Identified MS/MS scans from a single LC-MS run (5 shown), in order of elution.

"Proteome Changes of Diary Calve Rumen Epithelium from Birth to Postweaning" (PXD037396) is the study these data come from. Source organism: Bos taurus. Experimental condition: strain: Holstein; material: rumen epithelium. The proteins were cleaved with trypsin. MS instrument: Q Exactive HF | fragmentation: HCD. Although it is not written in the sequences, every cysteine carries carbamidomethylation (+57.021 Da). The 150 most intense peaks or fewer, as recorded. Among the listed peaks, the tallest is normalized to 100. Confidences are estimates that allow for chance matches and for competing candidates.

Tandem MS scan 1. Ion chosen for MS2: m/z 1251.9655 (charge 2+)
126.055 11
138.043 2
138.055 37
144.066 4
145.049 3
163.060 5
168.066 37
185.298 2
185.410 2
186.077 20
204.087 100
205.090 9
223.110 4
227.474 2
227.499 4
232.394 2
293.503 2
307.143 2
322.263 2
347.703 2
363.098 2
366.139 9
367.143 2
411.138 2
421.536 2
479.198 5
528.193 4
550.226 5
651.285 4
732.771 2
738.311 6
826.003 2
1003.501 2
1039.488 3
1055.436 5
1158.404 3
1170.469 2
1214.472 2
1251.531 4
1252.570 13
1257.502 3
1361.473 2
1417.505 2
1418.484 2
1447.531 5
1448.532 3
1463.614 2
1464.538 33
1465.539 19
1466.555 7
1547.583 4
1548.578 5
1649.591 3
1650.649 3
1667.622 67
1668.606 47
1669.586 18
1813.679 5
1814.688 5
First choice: SYCSDN[+1038.3751]STAGDCK (90%)
Mods: an N-glycan of composition HexNAc2Hex3Fuc1 on N6 | Precursor error: +4.8 ppm | Order not fixed by the main ion series: S1-C3, S4-N6, G10-D11, C12-K13
Fragment assignments: 307.143 is y2, 479.198 is y4, 550.226 is y5, 651.285 is y6, 738.311 is y7, 411.138 is b3, 1158.404 is b11, 223.110 is a2, 138.055 is HexNAc fragment oxonium, 144.066 is HexNAc fragment oxonium, 168.066 is HexNAc-2H2O oxonium, 186.077 is HexNAc-H2O oxonium, 204.087 is HexNAc oxonium, 366.139 is HexHexNAc oxonium, 528.193 is Hex2HexNAc oxonium, 732.771 is Y0++, 1464.538 is Y0, 1667.622 is Y1, 1813.679 is Y1+Fuc, 363.098 is int CSD, 205.090 is HexNAc oxonium M+1, 367.143 is HexHexNAc oxonium M+1, 1465.539 is Y0 M+1, 1814.688 is Y1+Fuc M+1

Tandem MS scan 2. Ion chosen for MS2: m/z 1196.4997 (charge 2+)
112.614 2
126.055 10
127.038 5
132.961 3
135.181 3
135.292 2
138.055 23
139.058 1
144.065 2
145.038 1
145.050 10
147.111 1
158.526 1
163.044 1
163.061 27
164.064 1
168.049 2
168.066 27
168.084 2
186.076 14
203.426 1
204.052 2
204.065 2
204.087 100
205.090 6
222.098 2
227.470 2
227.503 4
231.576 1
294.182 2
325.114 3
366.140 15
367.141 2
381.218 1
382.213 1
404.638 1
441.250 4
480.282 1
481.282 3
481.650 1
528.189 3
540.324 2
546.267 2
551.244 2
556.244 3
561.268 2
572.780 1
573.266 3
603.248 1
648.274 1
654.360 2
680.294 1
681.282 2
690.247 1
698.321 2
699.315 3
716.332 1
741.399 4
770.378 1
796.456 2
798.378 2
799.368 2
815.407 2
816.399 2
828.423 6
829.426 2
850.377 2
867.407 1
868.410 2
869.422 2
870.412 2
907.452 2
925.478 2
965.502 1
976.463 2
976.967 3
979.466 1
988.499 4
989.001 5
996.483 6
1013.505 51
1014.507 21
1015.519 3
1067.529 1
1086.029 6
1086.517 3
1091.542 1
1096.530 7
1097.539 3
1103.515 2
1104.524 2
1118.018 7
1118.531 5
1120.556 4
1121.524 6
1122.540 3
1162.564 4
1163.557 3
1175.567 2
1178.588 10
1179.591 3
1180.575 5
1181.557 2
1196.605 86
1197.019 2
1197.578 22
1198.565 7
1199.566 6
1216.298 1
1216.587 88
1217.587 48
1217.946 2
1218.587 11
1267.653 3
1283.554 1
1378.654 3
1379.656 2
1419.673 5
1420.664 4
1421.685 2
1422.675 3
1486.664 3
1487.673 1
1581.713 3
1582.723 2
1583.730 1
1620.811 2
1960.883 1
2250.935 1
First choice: N[+1378.4757]ASSNVFFK (90%)
Mods: an N-glycan of composition HexNAc2Hex6 on N1 | Precursor error: +4.7 ppm | Order not fixed by the main ion series: N1-A2
Fragment assignments: 147.111 is y1, 294.182 is y2, 441.250 is y3, 540.324 is y4, 654.360 is y5, 741.399 is y6, 828.423 is y7, 573.266 is b6, 867.407 is b8, 556.244 is b6-NH3, 850.377 is b8-NH3, 138.055 is HexNAc fragment oxonium, 144.065 is HexNAc fragment oxonium, 168.066 is HexNAc-2H2O oxonium, 186.076 is HexNAc-H2O oxonium, 204.087 is HexNAc oxonium, 366.140 is HexHexNAc oxonium, 528.189 is Hex2HexNAc oxonium, 1013.505 is Y0, 1216.587 is Y1, 1419.673 is Y2, 1581.713 is Y3, 139.058 is HexNAc fragment oxonium M+1, 205.090 is HexNAc oxonium M+1, 367.141 is HexHexNAc oxonium M+1, 829.426 is y7 M+1, 1014.507 is Y0 M+1, 1015.519 is Y0 M+2, 1217.587 is Y1 M+1, 1218.587 is Y1 M+2, 1582.723 is Y3 M+1, 1583.730 is Y3 M+2

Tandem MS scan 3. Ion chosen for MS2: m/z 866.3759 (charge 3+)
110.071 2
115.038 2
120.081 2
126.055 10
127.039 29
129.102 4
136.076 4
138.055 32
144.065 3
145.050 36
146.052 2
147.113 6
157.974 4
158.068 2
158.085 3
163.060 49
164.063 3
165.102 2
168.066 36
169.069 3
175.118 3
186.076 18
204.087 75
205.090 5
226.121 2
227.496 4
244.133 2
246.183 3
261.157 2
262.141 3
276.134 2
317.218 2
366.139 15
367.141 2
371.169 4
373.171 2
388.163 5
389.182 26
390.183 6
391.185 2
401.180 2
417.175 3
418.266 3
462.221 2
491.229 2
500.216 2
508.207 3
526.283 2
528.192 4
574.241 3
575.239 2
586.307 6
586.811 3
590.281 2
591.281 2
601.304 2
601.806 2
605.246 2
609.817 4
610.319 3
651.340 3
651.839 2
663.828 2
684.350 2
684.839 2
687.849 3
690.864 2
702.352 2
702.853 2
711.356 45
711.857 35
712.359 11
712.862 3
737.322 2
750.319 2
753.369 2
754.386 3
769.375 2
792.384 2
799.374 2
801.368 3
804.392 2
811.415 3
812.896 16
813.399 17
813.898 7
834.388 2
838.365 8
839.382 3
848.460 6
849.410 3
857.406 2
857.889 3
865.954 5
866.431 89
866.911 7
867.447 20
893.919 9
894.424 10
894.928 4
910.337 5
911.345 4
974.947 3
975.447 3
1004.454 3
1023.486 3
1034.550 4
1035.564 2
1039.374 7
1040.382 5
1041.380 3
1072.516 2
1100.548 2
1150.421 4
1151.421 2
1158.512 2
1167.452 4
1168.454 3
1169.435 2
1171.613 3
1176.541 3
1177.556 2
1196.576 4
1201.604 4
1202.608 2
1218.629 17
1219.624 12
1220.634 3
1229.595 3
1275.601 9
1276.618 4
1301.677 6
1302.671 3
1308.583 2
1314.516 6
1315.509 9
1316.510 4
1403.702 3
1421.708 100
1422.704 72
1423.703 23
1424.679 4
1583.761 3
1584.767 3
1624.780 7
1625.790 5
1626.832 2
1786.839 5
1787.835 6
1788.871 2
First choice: SYHWN[+1378.4757]ITAVK (90%)
Mods: an N-glycan of composition HexNAc2Hex6 on N5 | Precursor error: +4.2 ppm | Order not fixed by the main ion series: S1-H3, N5-I6
Fragment assignments: 147.113 is y1, 246.183 is y2, 317.218 is y3, 418.266 is y4, 388.163 is b3, 574.241 is b4, 801.368 is b6, 401.180 is b6++, 1072.516 is b9, 129.102 is y1-H2O, 138.055 is HexNAc fragment oxonium, 144.065 is HexNAc fragment oxonium, 168.066 is HexNAc-2H2O oxonium, 186.076 is HexNAc-H2O oxonium, 204.087 is HexNAc oxonium, 366.139 is HexHexNAc oxonium, 528.192 is Hex2HexNAc oxonium, 609.817 is Y0++, 711.356 is Y1++, 812.896 is Y2++, 893.919 is Y3++, 974.947 is Y4++, 1218.629 is Y0, 1421.708 is Y1, 1624.780 is Y2, 1786.839 is Y3, 110.071 is imm H, 136.076 is imm Y, 169.069 is HexNAc-2H2O oxonium M+1, 205.090 is HexNAc oxonium M+1, 367.141 is HexHexNAc oxonium M+1, 575.239 is b4 M+1, 610.319 is Y0++ M+1, 711.857 is Y1++ M+1, 712.359 is Y1++ M+2, 712.862 is Y1++ M+3, 813.399 is Y2++ M+1, 813.898 is Y2++ M+2, 894.424 is Y3++ M+1, 894.928 is Y3++ M+2, 975.447 is Y4++ M+1, 1219.624 is Y0 M+1, 1220.634 is Y0 M+2, 1422.704 is Y1 M+1, 1423.703 is Y1 M+2, 1625.790 is Y2 M+1, 1787.835 is Y3 M+1

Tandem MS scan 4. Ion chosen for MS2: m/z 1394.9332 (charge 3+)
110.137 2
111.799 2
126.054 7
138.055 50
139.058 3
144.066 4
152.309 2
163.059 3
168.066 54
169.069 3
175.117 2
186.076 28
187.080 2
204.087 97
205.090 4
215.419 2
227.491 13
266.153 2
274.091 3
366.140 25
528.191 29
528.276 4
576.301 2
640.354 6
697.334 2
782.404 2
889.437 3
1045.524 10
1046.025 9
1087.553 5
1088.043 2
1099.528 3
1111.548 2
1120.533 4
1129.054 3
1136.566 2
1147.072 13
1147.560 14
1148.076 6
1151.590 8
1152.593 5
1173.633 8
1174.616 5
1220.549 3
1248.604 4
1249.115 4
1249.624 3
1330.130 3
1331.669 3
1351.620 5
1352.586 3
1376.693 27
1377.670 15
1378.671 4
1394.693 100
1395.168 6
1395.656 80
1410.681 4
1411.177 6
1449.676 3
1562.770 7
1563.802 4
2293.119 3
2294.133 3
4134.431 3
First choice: NASAALWPQPGLEDHGLASR plus an N-glycan near 2093 Da; its composition is open (90%)
Fragment assignments: 175.117 is y1, 640.354 is y6, 1151.590 is y11, 576.301 is y11++, 1376.693 is y13, 1562.770 is y14, 528.276 is b6, 697.334 is b7-NH3, 138.055 is HexNAc fragment oxonium, 144.066 is HexNAc fragment oxonium, 168.066 is HexNAc-2H2O oxonium, 186.076 is HexNAc-H2O oxonium, 204.087 is HexNAc oxonium, 366.140 is HexHexNAc oxonium, 528.191 is Hex2HexNAc oxonium, 1045.524 is Y0++, 1147.072 is Y1++, 1248.604 is Y2++, 1410.681 is Y4++, 2293.119 is Y1, 139.058 is HexNAc fragment oxonium M+1, 169.069 is HexNAc-2H2O oxonium M+1, 187.080 is HexNAc-H2O oxonium M+1, 205.090 is HexNAc oxonium M+1, 1046.025 is Y0++ M+1, 1152.593 is y11 M+1, 1249.115 is Y2++ M+1, 1249.624 is Y2++ M+2, 1411.177 is Y4++ M+1, 2294.133 is Y1 M+1

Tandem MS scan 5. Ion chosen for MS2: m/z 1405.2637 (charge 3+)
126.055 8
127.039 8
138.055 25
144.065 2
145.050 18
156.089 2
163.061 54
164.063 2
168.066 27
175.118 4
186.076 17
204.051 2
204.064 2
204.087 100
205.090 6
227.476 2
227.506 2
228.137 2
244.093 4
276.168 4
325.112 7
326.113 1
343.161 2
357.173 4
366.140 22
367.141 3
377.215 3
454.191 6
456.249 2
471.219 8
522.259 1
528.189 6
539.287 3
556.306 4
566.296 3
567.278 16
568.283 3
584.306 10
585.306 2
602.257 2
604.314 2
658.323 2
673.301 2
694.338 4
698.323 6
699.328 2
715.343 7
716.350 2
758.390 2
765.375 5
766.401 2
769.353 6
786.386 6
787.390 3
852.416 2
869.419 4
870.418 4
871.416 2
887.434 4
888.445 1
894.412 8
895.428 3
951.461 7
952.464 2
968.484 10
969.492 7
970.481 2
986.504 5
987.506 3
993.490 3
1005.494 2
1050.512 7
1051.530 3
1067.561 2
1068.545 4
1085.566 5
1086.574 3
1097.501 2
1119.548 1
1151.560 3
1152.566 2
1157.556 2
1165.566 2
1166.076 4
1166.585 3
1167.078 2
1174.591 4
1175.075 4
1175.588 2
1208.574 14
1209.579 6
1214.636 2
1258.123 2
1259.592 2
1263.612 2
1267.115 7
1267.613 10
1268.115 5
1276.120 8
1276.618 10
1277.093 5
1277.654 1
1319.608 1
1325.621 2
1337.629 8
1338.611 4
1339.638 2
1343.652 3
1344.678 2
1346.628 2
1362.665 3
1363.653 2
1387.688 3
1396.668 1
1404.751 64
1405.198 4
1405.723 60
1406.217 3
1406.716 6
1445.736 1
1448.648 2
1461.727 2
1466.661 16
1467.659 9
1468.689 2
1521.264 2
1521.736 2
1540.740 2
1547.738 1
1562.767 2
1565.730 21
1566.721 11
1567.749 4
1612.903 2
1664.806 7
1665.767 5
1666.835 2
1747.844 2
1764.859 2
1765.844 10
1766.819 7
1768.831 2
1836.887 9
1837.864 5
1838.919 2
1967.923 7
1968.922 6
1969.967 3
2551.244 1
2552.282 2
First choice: QDINIMATVVEEGTGVEAN[+1864.6342]TTR via the M+1 peak (90%)
Mods: an N-glycan of composition HexNAc2Hex9 on N19 | Order not fixed by the main ion series: Q1-D2, G13-N19
Fragment assignments: 175.118 is y1, 276.168 is y2, 377.215 is y3, 1362.665 is y13, 1461.727 is y14, 1562.767 is y15, 1764.859 is y17, 244.093 is b2, 357.173 is b3, 471.219 is b4, 584.306 is b5, 715.343 is b6, 786.386 is b7, 887.434 is b8, 986.504 is b9, 1085.566 is b10, 1343.652 is b12, 1747.844 is y17-NH3, 454.191 is b4-NH3, 566.296 is b5-H2O, 567.278 is b5-NH3, 698.323 is b6-NH3, 769.353 is b7-NH3, 869.419 is b8-H2O, 968.484 is b9-H2O, 1068.545 is b10-NH3, 1325.621 is b12-H2O, 1540.740 is b15-H2O, 1768.831 is b17-H2O, 556.306 is a5, 758.390 is a7, 138.055 is HexNAc fragment oxonium, 144.065 is HexNAc fragment oxonium, 168.066 is HexNAc-2H2O oxonium, 186.076 is HexNAc-H2O oxonium, 204.087 is HexNAc oxonium, 366.140 is HexHexNAc oxonium, 528.189 is Hex2HexNAc oxonium, 1174.591 is Y0++, 1276.120 is Y1++, 228.137 is int IN, 343.161 is int DIN, 456.249 is int DINI, 205.090 is HexNAc oxonium M+1, 367.141 is HexHexNAc oxonium M+1, 568.283 is b5-NH3 M+1, 585.306 is b5 M+1, 699.328 is b6-NH3 M+1, 716.350 is b6 M+1, 787.390 is b7 M+1, 870.418 is b8-H2O M+1, 871.416 is b8-H2O M+2, 888.445 is b8 M+1, 969.492 is b9-H2O M+1, 987.506 is b9 M+1, 1086.574 is b10 M+1, 1276.618 is Y1++ M+1